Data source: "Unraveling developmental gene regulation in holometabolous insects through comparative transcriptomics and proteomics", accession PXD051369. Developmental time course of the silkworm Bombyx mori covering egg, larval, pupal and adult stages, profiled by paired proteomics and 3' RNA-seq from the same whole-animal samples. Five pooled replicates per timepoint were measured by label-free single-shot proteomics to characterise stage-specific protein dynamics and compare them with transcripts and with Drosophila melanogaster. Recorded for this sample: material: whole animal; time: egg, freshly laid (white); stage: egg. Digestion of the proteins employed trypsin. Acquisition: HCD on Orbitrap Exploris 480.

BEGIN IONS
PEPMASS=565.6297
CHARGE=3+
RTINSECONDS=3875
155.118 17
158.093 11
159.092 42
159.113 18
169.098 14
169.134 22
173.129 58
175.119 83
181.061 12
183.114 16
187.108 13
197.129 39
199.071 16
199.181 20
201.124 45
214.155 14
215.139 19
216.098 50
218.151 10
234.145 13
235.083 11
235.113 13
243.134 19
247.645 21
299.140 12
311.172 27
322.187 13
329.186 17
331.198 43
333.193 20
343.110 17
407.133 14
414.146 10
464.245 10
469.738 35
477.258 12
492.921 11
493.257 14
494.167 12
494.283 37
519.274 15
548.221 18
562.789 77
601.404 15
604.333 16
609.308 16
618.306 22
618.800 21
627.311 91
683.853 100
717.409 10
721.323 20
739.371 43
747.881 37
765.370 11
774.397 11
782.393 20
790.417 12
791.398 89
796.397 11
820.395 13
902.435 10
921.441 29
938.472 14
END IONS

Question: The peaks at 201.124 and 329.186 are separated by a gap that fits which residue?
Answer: The separation is 128.062, consistent with glutamine (Q) at residue mass 128.059.

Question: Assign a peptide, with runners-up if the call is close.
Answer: LSQLESVTVEDYRR - 99%

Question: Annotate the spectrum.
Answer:
158.093 y1-NH3
159.113 internal SV-CO
169.098 internal SV-H2O
173.129 a2
175.119 y1
183.114 b2-H2O
187.108 internal SV
201.124 b2
215.139 internal LE-CO
216.098 internal SQ
243.134 internal LE
247.645 y3(2+)
311.172 b3-H2O
329.186 b3
469.738 y7(2+)
477.258 y3-NH3
494.283 y3
519.274 y8(2+)
562.789 y9(2+)
609.308 y4
618.306 y10-H2O(2+)
618.800 y10-NH3(2+)
627.311 y10(2+)
683.853 y11(2+)
721.323 y5-NH3
739.371 y12-NH3(2+)
747.881 y12(2+)
782.393 y13-H2O(2+)
791.398 y13(2+)
820.395 y6-NH3
921.441 y7-NH3
938.472 y7